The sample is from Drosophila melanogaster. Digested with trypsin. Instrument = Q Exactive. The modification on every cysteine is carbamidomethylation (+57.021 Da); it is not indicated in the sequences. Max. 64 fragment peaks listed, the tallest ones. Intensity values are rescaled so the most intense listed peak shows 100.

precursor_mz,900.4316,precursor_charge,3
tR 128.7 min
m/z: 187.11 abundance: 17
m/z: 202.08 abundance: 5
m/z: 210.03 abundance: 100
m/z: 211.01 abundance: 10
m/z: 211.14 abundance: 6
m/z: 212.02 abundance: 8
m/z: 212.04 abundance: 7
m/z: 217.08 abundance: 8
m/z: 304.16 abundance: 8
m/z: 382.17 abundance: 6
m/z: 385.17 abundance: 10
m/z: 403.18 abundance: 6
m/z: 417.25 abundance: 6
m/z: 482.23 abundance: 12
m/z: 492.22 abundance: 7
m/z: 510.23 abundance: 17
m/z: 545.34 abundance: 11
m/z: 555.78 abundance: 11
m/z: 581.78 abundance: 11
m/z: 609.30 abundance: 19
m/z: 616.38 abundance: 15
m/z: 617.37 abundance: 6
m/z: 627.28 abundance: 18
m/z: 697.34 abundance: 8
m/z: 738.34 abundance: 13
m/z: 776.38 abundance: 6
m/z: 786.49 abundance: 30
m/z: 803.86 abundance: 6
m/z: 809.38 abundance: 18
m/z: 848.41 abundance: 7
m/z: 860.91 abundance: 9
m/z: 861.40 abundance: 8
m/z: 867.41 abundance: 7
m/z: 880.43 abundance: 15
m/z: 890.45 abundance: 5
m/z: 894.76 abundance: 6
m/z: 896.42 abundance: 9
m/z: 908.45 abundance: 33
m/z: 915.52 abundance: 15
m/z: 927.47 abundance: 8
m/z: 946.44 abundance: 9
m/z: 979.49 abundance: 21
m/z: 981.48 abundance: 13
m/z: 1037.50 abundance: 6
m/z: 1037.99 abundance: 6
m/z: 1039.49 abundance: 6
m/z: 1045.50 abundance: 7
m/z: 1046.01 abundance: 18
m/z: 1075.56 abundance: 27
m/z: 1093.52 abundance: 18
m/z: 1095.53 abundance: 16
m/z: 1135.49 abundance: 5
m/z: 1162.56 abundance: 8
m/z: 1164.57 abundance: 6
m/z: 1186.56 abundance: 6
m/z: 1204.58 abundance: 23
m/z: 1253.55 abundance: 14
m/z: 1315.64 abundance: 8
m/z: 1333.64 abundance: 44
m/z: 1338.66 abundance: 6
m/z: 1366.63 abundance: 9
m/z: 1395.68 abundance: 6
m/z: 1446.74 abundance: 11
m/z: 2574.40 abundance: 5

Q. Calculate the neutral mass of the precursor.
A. 2698.273 Da, where the mass equals 3 times (m/z − 1.00728).

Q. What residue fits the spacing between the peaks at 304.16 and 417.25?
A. That is a gap of 113.09, so it matches leucine or isoleucine (L/I) (residue mass 113.08).

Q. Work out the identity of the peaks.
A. 304.16 -> y2; 417.25 -> y3; 545.34 -> y4; 616.38 -> y5; 786.49 -> y7; 915.52 -> y8; 1075.56 -> y9; 1204.58 -> y10; 1333.64 -> y11; 1446.74 -> y12; 860.91 -> y14²⁺; 896.42 -> y15²⁺; 981.48 -> y17²⁺; 1046.01 -> y18²⁺; 1095.53 -> y19²⁺; 867.41 -> y23³⁺; 510.23 -> b5; 609.30 -> b6; 738.34 -> b7; 809.38 -> b8; 908.45 -> b9; 979.49 -> b10; 1093.52 -> b11; 1253.55 -> b12; 627.28 -> b12²⁺; 1366.63 -> b13; 1315.64 -> y11-H2O; 1037.50 -> y18-NH3²⁺; 492.22 -> b5-H2O; 890.45 -> b9-H2O; 803.86 -> b15-H2O²⁺; 482.23 -> a5; 894.76 -> precursor-NH3³⁺

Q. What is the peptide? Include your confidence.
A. VADSHVEAVANCIEECEGLAKIER (confidence 0.99)